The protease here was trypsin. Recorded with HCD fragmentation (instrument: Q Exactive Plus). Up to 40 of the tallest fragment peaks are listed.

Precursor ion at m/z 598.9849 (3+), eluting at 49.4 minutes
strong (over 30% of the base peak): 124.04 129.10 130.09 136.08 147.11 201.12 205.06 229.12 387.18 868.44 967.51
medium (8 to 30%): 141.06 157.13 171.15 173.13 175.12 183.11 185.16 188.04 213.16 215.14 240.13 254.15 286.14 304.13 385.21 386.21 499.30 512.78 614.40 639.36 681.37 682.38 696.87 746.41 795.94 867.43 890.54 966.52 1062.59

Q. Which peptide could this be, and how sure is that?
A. GM[Oxidation]VVN[Deamidated]SKGDYITRPIK
Probability: 0.99

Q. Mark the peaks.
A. 129.10 [y1-H2O], 130.09 [y1-NH3], 136.08 [imm Y], 141.06 [b2-CH4SO], 147.11 [y1], 205.06 [b2], 240.13 [b3-CH4SO], 304.13 [b3], 614.40 [y5], 639.36 [y11 2+], 696.87 [y12 2+], 746.41 [y13 2+], 795.94 [y14 2+], 890.54 [y7], 1062.59 [y9]

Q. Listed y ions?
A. y1, y5, y7, y9, y11, y12, y13 and y14.

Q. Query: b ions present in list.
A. b2 and b3.

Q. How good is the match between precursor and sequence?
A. Compared with the calculated m/z (598.9855), the error amounts to -0.9 ppm.

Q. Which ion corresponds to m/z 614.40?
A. The ion observed at m/z 614.40 is y5. It represents the last 5 residues (TRPIK), charge 1+.